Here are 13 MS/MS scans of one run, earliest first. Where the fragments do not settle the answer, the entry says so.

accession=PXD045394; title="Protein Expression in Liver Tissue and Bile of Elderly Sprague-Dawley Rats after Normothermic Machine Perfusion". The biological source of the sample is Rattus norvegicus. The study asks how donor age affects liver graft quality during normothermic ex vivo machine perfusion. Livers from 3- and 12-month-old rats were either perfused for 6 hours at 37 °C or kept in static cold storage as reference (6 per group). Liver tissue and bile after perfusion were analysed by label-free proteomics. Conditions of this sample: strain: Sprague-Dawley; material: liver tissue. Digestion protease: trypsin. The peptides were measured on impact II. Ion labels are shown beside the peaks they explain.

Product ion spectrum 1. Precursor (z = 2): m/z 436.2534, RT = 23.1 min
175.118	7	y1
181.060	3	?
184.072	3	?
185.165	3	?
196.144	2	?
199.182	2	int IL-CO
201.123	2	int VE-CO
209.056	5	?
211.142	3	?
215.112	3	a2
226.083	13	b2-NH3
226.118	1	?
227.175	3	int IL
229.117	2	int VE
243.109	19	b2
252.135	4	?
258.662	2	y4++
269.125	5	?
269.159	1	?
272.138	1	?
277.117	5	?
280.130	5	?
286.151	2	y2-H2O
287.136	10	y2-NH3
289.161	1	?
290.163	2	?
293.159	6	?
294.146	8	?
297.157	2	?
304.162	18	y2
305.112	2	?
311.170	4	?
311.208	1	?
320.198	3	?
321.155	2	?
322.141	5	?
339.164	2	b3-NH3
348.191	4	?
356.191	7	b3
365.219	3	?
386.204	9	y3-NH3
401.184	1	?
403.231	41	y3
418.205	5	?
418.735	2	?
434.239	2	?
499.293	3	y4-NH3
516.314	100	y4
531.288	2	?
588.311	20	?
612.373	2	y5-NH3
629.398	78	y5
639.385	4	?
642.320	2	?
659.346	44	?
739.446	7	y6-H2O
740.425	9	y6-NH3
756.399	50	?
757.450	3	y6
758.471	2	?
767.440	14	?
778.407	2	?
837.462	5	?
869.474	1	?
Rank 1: NQILVER
Certainty: 99%
Modified residues: none
Molecular formula: C37H66N12O12
Protein match: Carbamoyl-phosphate synthase [ammonia], mitochondrial (Cps1, P07756)
Position in protein: 618-624
Organism: Rattus norvegicus
Peptide ends: one end was not made by the enzyme

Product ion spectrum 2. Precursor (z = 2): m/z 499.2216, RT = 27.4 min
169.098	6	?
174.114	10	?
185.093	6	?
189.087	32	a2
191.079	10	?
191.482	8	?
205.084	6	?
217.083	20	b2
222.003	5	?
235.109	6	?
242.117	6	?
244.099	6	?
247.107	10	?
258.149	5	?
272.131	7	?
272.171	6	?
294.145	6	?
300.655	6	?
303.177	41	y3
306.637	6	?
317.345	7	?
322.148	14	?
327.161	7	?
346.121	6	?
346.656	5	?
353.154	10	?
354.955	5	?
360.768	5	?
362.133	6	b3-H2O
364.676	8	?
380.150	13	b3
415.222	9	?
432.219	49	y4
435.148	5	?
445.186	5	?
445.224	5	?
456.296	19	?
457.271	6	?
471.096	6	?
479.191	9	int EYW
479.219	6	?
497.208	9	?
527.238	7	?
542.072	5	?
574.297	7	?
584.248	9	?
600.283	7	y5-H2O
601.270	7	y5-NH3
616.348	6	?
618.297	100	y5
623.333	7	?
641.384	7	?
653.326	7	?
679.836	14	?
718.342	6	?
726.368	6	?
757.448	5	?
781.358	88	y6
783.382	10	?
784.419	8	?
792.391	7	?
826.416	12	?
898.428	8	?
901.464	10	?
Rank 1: SEYWEGAR
Certainty: 95%
Modified residues: none
Molecular formula: C44H60N12O15
Protein match: Pyruvate carboxylase, mitochondrial (Pc, P52873)
Position in protein: 835-842
Organism: Rattus norvegicus
Peptide ends: one end was not made by the enzyme

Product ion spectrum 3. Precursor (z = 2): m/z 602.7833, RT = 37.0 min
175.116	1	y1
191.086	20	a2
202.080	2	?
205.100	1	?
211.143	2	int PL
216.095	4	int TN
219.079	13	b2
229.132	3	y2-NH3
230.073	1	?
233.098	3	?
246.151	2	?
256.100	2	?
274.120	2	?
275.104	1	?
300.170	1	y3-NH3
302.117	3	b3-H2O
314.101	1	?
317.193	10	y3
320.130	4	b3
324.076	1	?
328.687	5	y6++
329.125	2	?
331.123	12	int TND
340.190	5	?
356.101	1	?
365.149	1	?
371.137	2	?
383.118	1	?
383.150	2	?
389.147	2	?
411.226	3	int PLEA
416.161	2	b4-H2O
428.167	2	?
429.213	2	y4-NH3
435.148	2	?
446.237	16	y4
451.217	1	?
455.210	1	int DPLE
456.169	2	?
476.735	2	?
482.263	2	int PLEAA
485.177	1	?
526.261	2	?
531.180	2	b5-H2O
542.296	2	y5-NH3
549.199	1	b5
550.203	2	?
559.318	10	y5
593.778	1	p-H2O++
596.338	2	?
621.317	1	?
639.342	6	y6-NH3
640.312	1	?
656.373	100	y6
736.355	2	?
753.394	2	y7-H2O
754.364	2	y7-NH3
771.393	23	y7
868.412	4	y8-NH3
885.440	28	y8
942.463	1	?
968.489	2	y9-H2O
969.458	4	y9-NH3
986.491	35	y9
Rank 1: SMTNDPLEAAR
Certainty: 99%
Modified residues: none
Molecular formula: C48H81N15O19S
Protein match: Ornithine transcarbamylase, mitochondrial (Otc, P00481)
Position in protein: 245-255
Organism: Rattus norvegicus
Peptide ends: one end was not made by the enzyme

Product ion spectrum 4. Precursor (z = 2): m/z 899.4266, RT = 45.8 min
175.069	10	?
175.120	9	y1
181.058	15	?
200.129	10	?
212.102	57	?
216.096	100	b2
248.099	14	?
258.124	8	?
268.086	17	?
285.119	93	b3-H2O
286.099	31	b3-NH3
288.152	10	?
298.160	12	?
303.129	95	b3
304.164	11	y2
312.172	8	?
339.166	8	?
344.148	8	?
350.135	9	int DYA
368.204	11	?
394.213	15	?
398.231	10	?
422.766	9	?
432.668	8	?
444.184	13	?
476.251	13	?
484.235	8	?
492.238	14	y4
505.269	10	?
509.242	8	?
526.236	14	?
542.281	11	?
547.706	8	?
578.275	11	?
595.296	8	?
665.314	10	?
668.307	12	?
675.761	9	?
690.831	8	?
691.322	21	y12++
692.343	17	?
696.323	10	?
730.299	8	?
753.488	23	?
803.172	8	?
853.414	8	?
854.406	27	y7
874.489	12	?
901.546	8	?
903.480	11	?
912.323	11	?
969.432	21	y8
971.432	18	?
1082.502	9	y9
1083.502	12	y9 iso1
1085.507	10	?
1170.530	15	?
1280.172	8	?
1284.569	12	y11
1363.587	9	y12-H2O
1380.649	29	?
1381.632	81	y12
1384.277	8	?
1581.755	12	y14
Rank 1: SQSLPN[Deamidated]SLDYAQTSER at M+1
Certainty: 75%
Next best: SQSLPNSLDYAQTSER at M+2 - 15%
A deamidated peptide is hard to tell from a heavier isotope of the unmodified one.
Protein match: Regulator of microtubule dynamics protein 3 (Rmdn3, Q66H15)
Position in protein: 44-59
Organism: Rattus norvegicus

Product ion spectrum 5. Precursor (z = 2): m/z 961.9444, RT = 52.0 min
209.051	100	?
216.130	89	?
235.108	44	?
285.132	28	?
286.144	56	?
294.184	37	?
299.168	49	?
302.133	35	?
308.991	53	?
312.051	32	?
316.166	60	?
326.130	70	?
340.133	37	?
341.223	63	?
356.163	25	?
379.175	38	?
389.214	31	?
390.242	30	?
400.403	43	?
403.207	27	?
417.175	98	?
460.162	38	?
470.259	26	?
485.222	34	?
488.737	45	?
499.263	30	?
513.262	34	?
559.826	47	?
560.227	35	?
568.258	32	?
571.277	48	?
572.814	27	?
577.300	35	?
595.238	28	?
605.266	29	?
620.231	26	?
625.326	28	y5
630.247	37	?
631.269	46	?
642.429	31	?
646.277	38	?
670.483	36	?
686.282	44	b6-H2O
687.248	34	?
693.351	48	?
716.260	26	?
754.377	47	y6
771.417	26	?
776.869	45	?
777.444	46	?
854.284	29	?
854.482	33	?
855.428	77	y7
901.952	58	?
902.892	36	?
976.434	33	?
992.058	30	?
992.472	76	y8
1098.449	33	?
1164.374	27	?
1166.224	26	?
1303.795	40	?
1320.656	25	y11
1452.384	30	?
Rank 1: WSVDDTQVHTEYSSLR
Certainty: 85%
Modified residues: none
Molecular formula: C83H123N23O30
Protein match: 4-hydroxyphenylpyruvate dioxygenase (Hpd, P32755)
Position in protein: 210-225
Organism: Rattus norvegicus
Peptide ends: one end was not made by the enzyme

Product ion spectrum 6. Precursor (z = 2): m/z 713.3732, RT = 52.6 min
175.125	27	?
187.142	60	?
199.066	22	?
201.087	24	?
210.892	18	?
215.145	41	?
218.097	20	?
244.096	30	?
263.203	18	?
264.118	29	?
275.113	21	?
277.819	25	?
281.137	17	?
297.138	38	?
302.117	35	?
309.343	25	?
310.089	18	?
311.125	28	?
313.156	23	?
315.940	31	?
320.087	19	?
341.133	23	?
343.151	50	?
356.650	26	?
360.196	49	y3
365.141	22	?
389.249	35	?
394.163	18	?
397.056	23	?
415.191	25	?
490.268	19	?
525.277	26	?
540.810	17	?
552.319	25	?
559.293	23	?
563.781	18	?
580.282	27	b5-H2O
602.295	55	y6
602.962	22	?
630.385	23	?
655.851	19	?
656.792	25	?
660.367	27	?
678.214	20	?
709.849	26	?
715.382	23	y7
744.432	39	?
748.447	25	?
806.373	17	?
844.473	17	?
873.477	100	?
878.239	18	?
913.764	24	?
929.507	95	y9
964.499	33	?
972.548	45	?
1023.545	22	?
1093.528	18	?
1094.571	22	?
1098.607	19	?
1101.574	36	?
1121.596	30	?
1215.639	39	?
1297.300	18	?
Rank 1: VAYYTLIGANGQR
Certainty: 55%

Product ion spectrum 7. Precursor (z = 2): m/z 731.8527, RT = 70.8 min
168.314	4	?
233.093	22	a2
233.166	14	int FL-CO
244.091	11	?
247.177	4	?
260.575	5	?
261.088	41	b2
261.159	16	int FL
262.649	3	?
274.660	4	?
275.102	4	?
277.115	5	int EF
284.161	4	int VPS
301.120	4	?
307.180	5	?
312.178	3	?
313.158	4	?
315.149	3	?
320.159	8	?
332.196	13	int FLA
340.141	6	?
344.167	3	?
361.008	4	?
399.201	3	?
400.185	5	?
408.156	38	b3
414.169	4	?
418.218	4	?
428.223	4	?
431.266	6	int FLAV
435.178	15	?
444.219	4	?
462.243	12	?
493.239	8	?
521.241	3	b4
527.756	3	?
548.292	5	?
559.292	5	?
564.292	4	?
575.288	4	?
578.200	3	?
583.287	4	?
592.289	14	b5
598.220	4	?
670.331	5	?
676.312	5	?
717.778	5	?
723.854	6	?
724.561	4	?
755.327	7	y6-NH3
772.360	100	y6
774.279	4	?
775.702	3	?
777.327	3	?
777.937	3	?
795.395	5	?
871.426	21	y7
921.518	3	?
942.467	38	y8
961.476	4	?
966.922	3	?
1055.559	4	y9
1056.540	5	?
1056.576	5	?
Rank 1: MEFLAVPSSYYR
Certainty: 80%

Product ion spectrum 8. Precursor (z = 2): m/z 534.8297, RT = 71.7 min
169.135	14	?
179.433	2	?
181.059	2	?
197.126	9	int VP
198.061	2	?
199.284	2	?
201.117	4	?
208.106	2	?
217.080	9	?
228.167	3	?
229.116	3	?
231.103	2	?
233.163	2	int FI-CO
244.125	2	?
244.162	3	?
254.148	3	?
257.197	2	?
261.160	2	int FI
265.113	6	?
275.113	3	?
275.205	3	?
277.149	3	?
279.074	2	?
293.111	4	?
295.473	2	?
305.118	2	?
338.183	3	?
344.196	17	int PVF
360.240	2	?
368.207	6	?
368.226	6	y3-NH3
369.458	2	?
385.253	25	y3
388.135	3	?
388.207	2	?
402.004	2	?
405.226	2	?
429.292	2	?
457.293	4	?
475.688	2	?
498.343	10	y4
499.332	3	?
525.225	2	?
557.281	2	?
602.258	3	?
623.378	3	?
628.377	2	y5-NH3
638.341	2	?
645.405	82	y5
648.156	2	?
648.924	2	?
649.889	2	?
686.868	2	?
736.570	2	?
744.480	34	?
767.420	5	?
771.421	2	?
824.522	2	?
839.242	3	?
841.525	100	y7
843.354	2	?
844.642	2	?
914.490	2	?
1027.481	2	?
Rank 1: GAVPVFIPLR
Certainty: 99%
Modified residues: none
Molecular formula: C52H85N13O11
Protein match: Kynurenine--oxoglutarate transaminase 3 (Kyat3, Q58FK9)
Position in protein: 170-179
Organism: Rattus norvegicus
Peptide ends: one end was not made by the enzyme

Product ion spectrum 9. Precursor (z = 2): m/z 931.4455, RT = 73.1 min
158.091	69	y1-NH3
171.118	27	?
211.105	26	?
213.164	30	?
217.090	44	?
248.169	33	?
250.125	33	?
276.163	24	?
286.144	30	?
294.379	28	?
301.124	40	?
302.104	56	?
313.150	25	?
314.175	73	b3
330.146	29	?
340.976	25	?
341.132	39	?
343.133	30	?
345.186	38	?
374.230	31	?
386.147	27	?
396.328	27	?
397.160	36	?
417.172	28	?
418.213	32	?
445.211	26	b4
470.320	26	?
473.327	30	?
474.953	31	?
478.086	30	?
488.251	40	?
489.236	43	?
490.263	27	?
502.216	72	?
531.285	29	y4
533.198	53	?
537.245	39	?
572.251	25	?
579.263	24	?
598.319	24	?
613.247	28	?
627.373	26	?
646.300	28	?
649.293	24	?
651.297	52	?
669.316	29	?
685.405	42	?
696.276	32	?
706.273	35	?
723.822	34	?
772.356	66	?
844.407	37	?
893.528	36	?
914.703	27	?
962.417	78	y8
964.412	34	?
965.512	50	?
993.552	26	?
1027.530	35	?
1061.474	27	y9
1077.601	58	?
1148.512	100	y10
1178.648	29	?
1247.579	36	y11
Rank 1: DVVMGLVSVNSDDLNER
Certainty: 99%
Modified residues: none
Molecular formula: C76H128N22O30S
Protein match: Cystathionine gamma-lyase (Cth, A0A0G2K3C5)
Position in protein: 218-234
Organism: Rattus norvegicus
Peptide ends: one end was not made by the enzyme

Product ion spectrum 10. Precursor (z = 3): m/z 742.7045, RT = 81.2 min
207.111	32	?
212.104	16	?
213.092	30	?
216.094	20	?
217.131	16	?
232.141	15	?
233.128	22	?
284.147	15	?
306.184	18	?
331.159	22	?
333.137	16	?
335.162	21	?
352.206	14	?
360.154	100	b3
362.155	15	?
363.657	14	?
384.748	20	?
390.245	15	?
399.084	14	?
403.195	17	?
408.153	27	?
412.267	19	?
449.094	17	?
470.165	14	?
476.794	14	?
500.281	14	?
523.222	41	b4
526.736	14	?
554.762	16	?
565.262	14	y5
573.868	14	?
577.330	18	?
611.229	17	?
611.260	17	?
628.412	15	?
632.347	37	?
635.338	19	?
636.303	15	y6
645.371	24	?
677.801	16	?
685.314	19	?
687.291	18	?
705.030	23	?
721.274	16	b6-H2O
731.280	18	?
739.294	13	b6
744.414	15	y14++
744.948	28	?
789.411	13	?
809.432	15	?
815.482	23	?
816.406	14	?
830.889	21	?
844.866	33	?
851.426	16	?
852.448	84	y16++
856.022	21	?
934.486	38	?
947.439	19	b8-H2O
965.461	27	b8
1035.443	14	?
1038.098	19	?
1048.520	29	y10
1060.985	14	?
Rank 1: DPFYSEILGRPTTLAETMGK
Certainty: 90%
Modified residues: none
Molecular formula: C99H156N24O32S
Peptide ends: one end was not made by the enzyme

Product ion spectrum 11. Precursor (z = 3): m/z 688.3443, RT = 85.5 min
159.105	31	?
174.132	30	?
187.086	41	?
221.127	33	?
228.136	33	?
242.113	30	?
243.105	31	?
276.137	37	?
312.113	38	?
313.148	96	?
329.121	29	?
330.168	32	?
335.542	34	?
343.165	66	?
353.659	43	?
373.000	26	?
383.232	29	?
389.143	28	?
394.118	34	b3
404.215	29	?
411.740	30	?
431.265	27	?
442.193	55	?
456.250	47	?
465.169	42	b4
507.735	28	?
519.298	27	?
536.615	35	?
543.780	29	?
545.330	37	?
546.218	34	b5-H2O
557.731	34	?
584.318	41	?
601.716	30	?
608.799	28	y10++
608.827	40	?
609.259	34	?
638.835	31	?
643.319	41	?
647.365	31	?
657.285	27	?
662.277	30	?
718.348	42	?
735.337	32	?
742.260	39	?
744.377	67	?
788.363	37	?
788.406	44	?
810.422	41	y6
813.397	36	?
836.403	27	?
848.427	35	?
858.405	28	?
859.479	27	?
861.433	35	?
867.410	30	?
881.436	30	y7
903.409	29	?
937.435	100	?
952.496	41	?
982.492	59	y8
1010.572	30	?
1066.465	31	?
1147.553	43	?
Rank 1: YDDAVGIIFSTAYSYHLK
Certainty: 60%

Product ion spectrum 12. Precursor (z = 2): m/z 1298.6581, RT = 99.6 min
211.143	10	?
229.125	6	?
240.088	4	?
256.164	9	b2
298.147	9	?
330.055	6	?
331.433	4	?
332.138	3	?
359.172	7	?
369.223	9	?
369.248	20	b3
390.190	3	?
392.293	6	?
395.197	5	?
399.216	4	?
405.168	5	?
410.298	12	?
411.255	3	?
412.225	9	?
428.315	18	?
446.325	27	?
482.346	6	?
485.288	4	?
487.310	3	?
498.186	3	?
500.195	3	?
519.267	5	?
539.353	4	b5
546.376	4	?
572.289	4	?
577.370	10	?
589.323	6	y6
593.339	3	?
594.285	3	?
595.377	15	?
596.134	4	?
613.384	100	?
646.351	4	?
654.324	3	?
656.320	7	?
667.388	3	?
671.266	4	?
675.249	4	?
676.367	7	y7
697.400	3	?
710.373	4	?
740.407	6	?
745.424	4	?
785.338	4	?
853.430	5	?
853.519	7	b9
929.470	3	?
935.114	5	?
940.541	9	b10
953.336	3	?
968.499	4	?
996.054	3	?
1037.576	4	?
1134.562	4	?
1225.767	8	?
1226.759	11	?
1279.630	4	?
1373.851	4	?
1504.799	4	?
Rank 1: [Carbamyl]-VLILGSGGLSIGQAGEFDYSGSQAVK
Certainty: 40%

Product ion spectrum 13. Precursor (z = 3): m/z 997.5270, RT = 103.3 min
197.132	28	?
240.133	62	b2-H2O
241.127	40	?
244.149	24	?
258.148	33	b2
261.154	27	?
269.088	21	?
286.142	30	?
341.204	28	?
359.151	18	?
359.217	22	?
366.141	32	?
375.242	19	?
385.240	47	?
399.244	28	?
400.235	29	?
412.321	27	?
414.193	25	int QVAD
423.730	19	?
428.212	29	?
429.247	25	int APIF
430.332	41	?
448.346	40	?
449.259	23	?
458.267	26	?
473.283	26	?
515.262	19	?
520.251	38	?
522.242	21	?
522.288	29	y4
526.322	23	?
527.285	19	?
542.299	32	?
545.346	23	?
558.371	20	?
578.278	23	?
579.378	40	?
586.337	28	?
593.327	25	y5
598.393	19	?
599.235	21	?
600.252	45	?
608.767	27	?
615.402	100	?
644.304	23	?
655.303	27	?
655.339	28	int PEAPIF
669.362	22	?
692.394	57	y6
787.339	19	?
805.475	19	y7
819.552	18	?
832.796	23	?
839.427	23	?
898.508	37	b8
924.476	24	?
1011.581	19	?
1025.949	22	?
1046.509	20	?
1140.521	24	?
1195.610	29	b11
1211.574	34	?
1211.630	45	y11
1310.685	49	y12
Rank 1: [Carbamyl]-TIVAINKDPEAPIFQVADYGIVADLFK
Certainty: 35%